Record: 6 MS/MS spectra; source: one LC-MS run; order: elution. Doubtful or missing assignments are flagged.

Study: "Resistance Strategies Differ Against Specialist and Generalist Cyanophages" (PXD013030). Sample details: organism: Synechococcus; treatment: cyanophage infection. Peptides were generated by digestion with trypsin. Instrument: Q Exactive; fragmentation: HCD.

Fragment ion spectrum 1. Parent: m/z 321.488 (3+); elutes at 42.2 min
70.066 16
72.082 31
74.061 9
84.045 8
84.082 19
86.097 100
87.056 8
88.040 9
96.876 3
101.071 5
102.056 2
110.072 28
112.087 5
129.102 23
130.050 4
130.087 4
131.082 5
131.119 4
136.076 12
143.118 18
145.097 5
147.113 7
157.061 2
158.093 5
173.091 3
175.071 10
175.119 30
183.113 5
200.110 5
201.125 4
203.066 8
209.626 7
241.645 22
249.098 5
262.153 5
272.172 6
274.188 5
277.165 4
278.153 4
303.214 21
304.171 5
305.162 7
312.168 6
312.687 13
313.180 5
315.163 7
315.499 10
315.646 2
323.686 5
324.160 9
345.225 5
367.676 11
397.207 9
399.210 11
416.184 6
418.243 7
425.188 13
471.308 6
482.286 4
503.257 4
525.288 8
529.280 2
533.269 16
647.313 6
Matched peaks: y1+ +R 175.119, y2+ +K 303.214, y3+ +D 418.243, y3++ 209.626, y4+ +N[Deamidated] 533.269, y5+ +N 647.313, y5++ 324.160, y6++ +S 367.676, y7++ +D 425.188, y1-NH3+ 158.093, y5-NH3++ 315.646, y7-H2O++ 416.184, a2+ 201.125, Imm-K-NH3 84.082, Imm-L/I 86.097, Imm-N 87.056, Imm-D 88.040, Imm-R-NH3 112.087
Proposed sequence: LDSNN[Deamidated]DKR
Match confidence: 98%
Other contenders: -
Chemical formula: C37H63N13O17
Matched intensity: 42%

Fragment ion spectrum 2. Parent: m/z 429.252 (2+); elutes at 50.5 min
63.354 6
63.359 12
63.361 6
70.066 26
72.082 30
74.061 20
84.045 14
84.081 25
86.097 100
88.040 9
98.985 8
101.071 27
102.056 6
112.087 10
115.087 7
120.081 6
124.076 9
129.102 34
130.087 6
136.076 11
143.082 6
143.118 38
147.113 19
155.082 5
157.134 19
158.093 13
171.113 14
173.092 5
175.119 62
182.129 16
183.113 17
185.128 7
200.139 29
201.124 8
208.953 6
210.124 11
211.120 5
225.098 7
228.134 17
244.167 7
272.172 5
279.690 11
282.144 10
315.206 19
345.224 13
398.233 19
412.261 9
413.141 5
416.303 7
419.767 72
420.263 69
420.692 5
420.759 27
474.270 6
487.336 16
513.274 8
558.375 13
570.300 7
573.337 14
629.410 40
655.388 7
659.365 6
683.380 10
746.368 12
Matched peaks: y1+ +R 175.119, y3+ +GL 345.224, y4+ +E 474.270, y5+ +V 573.337, b4+ 513.274, b5+ +G 570.300, b6+ +L 683.380, y1-NH3+ 158.093, a1+ 101.071, a6+ 655.388, Imm-V 72.082, Imm-E-H2O 84.045, Imm-L/I 86.097, Imm-E 102.056, Imm-R-NH3 112.087
Proposed sequence: [Carbamidomethyl]-ARVEGLR
Match confidence: 50%
Other contenders: -

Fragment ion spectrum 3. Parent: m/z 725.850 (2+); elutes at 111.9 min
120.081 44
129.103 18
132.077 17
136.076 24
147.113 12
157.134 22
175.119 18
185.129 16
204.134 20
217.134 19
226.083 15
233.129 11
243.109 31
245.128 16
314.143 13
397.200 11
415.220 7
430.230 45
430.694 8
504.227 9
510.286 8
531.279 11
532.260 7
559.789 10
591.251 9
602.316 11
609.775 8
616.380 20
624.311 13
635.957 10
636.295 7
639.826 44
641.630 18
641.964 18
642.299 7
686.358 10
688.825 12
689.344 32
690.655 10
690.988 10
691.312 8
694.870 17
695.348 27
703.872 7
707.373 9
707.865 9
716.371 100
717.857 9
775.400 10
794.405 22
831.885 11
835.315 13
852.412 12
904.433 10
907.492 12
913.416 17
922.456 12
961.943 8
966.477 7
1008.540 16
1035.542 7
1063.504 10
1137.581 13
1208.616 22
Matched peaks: y1+ +R 175.119, y6+ 616.380, y11++ 639.826, b4+ 591.251, b6+ +ED 835.315, y2-NH3+ 245.128, Imm-F 120.081
Proposed sequence: D[Carbamidomethyl]RFDEDGALISR
Match confidence: 20%
Other contenders: [Carbamidomethyl]-DRFDEDGALISR (prob. 20%)

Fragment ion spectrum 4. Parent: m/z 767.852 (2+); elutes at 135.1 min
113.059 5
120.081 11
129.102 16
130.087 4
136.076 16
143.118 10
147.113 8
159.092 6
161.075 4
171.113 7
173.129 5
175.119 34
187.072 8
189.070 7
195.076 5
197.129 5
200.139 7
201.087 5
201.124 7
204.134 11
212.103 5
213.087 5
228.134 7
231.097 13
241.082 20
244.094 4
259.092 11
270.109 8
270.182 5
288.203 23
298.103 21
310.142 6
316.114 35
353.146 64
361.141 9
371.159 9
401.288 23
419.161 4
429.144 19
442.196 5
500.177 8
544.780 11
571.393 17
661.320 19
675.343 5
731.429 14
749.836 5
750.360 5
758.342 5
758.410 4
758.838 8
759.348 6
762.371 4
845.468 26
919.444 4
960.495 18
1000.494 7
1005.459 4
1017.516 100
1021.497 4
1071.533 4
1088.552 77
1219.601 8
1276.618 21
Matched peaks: y1+ +R 175.119, y2+ +L 288.203, y3+ +L 401.288, y5+ +GL 571.393, y6+ +C[Carbamidomethyl] 731.429, y7+ +N 845.468, y8+ +D 960.495, y9+ +G 1017.516, y10+ +A 1088.552, y10++ 544.780, y11+ +M 1219.601, y12+ +G 1276.618, b2+ +EE 259.092, b3+ +G 316.114, y9-NH3+ 1000.494, y10-NH3+ 1071.533, b2-H2O+ 241.082, b3-H2O+ 298.103, b4-H2O+ 429.144, b5-H2O+ 500.177, a2+ 231.097, int GL-CO 143.118, int GM-CO 161.075, int GL 171.113, int EG 187.072, int GM 189.070, int AGD 244.094
Proposed sequence: EEGMAGDNC[Carbamidomethyl]GLLLR
Match confidence: 99%
Other contenders: -
Chemical formula: C61H103N19O23S2
Matched intensity: 64%

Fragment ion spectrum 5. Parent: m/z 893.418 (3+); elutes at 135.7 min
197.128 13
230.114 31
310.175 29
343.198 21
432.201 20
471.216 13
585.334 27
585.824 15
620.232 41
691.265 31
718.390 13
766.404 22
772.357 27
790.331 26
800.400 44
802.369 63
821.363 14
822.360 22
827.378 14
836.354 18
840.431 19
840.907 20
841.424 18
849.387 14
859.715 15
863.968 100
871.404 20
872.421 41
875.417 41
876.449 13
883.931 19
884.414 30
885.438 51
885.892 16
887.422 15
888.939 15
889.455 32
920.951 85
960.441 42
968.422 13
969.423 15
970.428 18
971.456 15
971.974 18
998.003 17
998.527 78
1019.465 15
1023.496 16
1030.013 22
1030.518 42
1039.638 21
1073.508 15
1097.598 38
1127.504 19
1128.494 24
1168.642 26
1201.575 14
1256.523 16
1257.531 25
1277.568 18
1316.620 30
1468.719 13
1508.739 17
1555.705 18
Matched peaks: y2+ +YK 310.175, y15++ 872.421, y21+++ 827.378, b2+ +VP 197.128, b7+ 836.354, b10+ +PPP 1127.504
Proposed sequence: VPYEDMTPPPIEM[Oxidation]PARPEQGDYK at M+2
Match confidence: 75%
Other contenders: -

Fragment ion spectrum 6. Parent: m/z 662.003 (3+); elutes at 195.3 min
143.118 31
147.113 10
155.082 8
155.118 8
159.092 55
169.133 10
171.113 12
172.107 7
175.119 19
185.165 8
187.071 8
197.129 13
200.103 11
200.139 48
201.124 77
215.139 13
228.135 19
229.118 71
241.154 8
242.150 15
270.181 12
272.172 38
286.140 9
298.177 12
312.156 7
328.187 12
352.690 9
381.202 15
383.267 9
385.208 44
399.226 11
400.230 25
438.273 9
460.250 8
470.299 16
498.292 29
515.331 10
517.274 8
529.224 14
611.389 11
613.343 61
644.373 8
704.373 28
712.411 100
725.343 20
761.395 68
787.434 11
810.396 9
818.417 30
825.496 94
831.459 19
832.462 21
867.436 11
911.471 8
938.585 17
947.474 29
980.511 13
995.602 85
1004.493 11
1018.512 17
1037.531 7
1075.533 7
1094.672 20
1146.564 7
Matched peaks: y1+ +K 147.113, y4+ +NQA 460.250, y6+ +PF 704.373, y6++ 352.690, y7+ +G 761.395, y7++ 381.202, y8+ +W 947.474, y9+ +A 1018.512, y10+ +Q 1146.564, b2+ +[Carbamidomethyl]-GI 228.135, b5+ +GED 529.224, b7+ +PV 725.343, b10+ +LQA 1037.531, y2-NH3+ 201.124, a2+ 200.139, int DPV 312.156, int PVLQ 438.273, Imm-W 159.092
Proposed sequence: [Carbamidomethyl]-GIGEDPVLQAWGPFNQAK
Match confidence: 30%
Other contenders: GIGED[Carbamidomethyl]PVLQAWGPFNQAK (prob. 25%); GIGE[Carbamidomethyl]DPVLQAWGPFNQAK (prob. 20%)